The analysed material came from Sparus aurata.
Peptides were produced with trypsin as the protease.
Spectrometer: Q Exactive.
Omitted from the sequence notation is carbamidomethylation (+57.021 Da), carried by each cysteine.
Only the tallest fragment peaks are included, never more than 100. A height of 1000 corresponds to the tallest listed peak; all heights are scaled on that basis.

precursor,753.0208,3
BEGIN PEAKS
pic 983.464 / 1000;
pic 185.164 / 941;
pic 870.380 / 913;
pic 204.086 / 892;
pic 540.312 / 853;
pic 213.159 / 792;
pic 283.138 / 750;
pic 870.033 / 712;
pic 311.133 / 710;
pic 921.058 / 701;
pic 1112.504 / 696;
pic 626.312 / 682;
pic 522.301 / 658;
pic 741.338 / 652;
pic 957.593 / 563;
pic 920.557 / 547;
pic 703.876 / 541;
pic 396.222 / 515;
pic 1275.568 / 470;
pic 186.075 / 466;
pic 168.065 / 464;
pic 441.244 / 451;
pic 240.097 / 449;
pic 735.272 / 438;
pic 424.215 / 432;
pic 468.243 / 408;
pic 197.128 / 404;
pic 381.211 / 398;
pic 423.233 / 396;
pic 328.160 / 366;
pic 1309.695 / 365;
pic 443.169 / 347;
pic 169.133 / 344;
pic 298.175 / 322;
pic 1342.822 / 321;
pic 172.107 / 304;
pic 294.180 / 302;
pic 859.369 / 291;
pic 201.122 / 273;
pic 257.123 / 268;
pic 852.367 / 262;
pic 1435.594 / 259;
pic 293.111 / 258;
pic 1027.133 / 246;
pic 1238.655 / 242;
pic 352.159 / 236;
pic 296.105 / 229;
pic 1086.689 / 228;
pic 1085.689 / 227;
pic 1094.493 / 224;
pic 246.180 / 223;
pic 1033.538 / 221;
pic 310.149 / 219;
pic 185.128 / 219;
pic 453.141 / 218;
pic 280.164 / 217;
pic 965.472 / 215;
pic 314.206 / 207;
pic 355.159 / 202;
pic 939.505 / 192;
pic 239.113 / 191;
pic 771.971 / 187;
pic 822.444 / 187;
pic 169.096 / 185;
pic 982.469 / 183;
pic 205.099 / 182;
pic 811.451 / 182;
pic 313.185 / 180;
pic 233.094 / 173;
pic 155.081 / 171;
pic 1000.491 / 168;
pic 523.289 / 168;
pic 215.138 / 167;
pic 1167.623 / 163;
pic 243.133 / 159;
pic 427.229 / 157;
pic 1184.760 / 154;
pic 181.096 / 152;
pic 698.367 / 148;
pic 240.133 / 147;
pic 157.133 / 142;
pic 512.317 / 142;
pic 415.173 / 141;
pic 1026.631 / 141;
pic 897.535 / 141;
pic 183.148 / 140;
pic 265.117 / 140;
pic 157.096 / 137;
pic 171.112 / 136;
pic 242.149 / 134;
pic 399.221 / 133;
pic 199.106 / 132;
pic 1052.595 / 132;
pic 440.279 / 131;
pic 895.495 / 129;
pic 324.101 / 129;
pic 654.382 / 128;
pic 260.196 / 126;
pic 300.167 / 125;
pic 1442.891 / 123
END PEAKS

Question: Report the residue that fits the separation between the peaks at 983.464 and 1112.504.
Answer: For a gap of 129.040, the match is glutamate (E), with residue mass 129.043.

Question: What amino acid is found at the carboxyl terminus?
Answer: Lysine, symbol K.

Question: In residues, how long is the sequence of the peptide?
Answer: Number of residues: 20.

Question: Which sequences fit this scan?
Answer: QQAIVPGQCYELEDGTSSFK (confidence 0.99)

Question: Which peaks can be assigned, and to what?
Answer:
294.180 y2
381.211 y3
468.243 y4
626.312 y6
741.338 y7
870.380 y8
983.464 y9
1112.504 y10
1275.568 y11
1435.594 y12
859.369 y15(2+)
257.123 b2
328.160 b3
441.244 b4
540.312 b5
822.444 b8
982.469 b9
852.367 y8-18
1094.493 y10-18
239.113 b2-18
240.097 b2-17
310.149 b3-18
311.133 b3-17
423.233 b4-18
424.215 b4-17
522.301 b5-18
523.289 b5-17
300.167 a3
512.317 a5
283.138 internal-PGQ
313.185 internal-QAI
443.169 internal-PGQC
453.141 internal-CYE
735.272 internal-PGQCYE

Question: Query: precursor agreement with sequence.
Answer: By calculation the m/z is 753.0196, which means an error of +1.6 ppm.

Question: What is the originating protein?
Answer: Heterogeneous nuclear ribonucleoprotein L (HNRNPL, A0A671URG9), residues 392 to 411.

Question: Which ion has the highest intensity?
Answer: The ion y9 accounts for m/z 983.464: the last 9 residues (LEDGTSSFK), charge 1+.

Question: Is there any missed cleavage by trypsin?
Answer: Zero.